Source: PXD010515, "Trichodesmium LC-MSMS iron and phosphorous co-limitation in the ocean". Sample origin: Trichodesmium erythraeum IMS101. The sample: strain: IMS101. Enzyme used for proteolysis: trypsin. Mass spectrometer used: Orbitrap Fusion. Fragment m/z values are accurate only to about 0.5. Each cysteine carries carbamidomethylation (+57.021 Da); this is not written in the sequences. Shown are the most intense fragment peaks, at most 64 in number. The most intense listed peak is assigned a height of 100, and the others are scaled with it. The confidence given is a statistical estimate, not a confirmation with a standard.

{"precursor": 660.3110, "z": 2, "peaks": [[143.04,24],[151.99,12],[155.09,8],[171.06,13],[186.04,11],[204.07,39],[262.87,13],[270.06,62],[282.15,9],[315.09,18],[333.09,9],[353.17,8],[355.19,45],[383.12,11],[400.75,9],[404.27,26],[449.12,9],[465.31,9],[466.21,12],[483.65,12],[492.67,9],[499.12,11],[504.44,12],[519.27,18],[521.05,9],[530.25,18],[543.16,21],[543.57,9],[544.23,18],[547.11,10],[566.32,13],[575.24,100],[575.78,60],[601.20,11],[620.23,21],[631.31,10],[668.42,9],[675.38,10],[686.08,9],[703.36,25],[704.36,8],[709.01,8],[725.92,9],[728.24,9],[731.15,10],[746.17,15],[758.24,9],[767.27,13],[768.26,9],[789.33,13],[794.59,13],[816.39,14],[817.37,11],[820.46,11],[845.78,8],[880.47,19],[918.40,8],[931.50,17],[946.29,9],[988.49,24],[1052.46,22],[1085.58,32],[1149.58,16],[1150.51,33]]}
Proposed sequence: VAPGDIM(+15.99)TDAEGK [99%]
Mods: oxidation on M7
Error: -0.0 ppm
Matched intensity: 30%
Bonds covered: 9 of 12
Source protein: DNA-directed RNA polymerase subunit beta (rpoB, Q110H1)
Organism: Trichodesmium erythraeum
Neutral mass: 1318.607 Da
Order taken from the database: V1-A2, G4-D5, G12-K13
Peak annotations:
* 575.24 = y11²⁺
* 204.07 = y2
* 404.27 = y4
* 143.04 = a2
* 1052.46 = y10
* 620.23 = y6
* 880.47 = y8
* 519.27 = y5
* 1149.58 = y11
* 171.06 = b2
* 767.27 = y7
* 186.04 = y2-H2O
* 333.09 = y3